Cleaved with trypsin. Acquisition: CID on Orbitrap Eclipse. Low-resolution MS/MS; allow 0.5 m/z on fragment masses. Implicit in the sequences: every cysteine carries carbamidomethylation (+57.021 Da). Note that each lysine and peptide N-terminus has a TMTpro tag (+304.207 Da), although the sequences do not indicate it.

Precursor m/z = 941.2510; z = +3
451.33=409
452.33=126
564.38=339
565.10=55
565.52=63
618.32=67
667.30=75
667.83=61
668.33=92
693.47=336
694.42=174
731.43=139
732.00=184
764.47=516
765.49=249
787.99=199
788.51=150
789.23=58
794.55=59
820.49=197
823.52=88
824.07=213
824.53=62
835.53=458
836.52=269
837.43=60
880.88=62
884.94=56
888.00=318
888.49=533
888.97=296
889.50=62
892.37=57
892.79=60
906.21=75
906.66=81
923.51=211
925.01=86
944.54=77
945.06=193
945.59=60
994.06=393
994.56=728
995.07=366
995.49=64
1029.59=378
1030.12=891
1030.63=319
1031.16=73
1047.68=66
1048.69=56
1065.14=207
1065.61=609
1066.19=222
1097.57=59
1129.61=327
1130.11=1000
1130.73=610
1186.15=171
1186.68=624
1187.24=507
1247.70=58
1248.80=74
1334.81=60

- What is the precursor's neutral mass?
  In daltons, 2820.731, from (m/z − 1.00728) × 3.

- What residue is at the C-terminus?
  K (lysine).

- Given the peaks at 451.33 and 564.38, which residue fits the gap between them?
  A difference of 113.05 is observed; it matches leucine or isoleucine (L/I), residue mass 113.08.

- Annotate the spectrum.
  - y1 +K, 451.33
- y2 +L, 564.38
- y3 +E, 693.47
- y4 +A, 764.47
- y5 +A, 835.53
- y7 +LV, 1047.68
- y9 +AE, 1247.70
- b9²⁺, 731.43
- b10²⁺ +I, 787.99
- b11²⁺ +A, 823.52
- b12²⁺ +E, 888.49
- b13²⁺ +L, 945.06
- b14²⁺ +V, 994.56
- b15²⁺ +A, 1030.12
- b16²⁺ +A, 1065.61
- b17²⁺ +E, 1130.11
- b18²⁺ +L, 1186.68
- y1 M+1, 452.33
- y3 M+1, 694.42
- y4 M+1, 765.49
- y5 M+1, 836.52
- y7 M+1, 1048.69

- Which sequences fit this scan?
  KGAALNAVQIAELVAAELK (prob. 99%)

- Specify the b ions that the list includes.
  b9, b10, b11, b12, b13, b14, b15, b16, b17 and b18.

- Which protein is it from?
  Aspartate-semialdehyde dehydrogenase (asd, A0A291Q8I2), residues 319 to 337.

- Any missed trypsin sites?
  Total missed: 1 (after K1).

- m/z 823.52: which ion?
  At m/z 823.52: b11²⁺, corresponding to the first 11 residues (KGAALNAVQIA), charge 2+.